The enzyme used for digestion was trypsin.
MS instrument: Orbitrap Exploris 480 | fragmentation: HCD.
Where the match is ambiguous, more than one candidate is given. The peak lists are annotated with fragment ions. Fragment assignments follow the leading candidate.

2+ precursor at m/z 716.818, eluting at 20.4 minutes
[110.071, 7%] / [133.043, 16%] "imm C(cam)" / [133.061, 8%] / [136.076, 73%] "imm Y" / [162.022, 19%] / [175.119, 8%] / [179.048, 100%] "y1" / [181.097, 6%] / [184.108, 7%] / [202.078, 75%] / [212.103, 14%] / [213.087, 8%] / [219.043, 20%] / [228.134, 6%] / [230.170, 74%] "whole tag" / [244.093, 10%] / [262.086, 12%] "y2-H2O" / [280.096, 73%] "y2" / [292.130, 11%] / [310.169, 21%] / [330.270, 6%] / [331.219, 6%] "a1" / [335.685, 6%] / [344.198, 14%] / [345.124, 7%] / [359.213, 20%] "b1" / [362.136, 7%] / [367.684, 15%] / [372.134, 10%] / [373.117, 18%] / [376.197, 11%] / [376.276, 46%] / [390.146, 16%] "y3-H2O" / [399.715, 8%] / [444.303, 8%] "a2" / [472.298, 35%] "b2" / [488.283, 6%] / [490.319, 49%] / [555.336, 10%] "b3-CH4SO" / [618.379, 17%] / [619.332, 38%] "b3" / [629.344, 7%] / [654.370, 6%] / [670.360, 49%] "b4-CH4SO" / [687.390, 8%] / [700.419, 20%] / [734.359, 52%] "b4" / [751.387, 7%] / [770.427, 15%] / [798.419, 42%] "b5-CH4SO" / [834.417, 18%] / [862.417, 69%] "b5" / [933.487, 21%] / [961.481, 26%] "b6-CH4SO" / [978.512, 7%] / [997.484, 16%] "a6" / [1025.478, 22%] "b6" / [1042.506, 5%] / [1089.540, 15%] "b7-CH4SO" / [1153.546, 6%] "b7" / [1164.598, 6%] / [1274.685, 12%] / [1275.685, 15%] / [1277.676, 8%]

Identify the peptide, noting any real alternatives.
(tmt)-ELM(ox)DQYQTC(cam)
How sure: almost certain

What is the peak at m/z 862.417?
Peak at m/z 862.417, assigned b5: the first 5 residues (ELMDQ), charge 1+.